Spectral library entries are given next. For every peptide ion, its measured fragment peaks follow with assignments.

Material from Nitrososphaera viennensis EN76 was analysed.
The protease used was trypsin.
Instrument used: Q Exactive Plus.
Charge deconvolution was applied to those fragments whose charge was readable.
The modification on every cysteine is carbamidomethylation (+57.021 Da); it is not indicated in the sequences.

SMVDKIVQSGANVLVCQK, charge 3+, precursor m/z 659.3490
143.0816 744 | 147.1121 107 "y1" | 175.1185 66 |
185.1650 89 | 186.1233 102 | 191.0850 999 "a2" |
219.0795 555 "b2" | 258.1441 57 "y2-NH3" | 274.1863 60 |
275.1716 70 "y2" | 289.0966 38 "internal CQ" | 318.1485 59 "b3" |
343.1977 75 "internal VDK" | 360.3515 37 | 394.3212 35 |
429.2220 49 | 435.2031 550 "y3" | 456.2808 126 "internal VDKI" |
508.2032 40 | 534.2697 678 "y4" | 555.3491 52 |
639.6841 41 | 647.3539 907 "y5" | 656.3357 74 |
665.3508 38 "b13(2+)" | 674.3536 180 "b6" | 683.4102 46 |
746.4213 235 "y6" | 773.4251 104 "b7" | 860.4604 267 "y7" |
870.9880 40 | 879.4829 54 "y16(2+)" | 913.4509 73 |
931.4988 45 "y8" | 965.5101 40 | 988.5208 92 "b9" |
1012.5339 81 | 1075.5573 48 "y10" | 1076.5460 41 |
1114.2502 38
Assignment confidence: 99%

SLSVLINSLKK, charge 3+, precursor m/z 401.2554
84.0812 65 "immonium K-NH3" | 86.0970 999 "immonium L/I" | 93.9679 34 |
120.0806 112 | 129.1020 185 "y1-H2O" | 130.0864 61 "y1-NH3" |
157.1334 268 | 159.1128 580 "internal SV-CO" | 172.1160 33 |
173.1286 978 "a2" | 185.0924 53 | 187.1071 166 "internal SV" |
200.1422 31 | 201.1234 105 "b2" | 217.1376 107 |
222.9836 39 | 242.1880 50 "internal LK" | 275.2085 85 "y2" |
284.1266 32 | 379.1783 42 | 418.9944 301 |
589.3653 81 "y5" | 616.4053 38 | 627.3314 206 |
702.4501 130 "y6" | 815.5306 157 "y7" | 861.4353 41 |
869.6206 36 | 898.4814 41
Assignment confidence: 99%